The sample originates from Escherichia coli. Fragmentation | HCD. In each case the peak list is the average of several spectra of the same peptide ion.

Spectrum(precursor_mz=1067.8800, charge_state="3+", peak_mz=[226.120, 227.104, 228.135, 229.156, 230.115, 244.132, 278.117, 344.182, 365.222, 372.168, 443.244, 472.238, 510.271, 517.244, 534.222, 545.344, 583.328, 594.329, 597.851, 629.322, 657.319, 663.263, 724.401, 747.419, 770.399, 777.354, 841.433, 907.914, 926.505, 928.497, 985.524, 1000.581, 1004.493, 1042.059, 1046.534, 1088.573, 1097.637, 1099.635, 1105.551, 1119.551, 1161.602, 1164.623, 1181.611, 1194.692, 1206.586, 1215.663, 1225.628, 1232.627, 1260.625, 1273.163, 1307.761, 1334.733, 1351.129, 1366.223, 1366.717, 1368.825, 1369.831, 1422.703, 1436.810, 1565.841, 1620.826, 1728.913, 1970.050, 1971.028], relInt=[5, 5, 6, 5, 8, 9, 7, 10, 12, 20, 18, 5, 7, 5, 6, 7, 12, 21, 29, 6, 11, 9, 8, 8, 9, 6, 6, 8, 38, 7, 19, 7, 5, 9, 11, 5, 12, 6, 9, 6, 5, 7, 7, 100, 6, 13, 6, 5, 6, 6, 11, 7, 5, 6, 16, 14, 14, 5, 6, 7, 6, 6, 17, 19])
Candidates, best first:
- AGWGVWIAYDLPGSYEELPPNLLDELKR, confident
Mods: none; Formula: C150H221N35O43; Calculated monoisotopic mass: 3200.6183 Da; Explained intensity: 53%; Protein's organism: Escherichia coli
Annotation: 228.135: internal NL | 372.168: b4 | 534.222: internal PGSYE | 545.344: y4 | 597.851: y10^2+ | 629.322: a6 | 657.319: b6 | 663.263: internal PGSYEE | 770.399: b7 | 841.433: b8 | 928.497: y16-NH3^2+ | 985.524: y17^2+ | 1000.581: y8 | 1004.493: b9 | 1042.059: y18^2+ | 1097.637: y9 | 1119.551: b10 | 1194.692: y10 | 1232.627: b11 | 1273.163: y22^2+ | 1307.761: y11 | 1366.223: y23^2+ | 1366.717: y23^2+ isotope | 1436.810: y12 | 1565.841: y13 | 1728.913: y14 | 1970.050: y17 | 1971.028: y17 isotope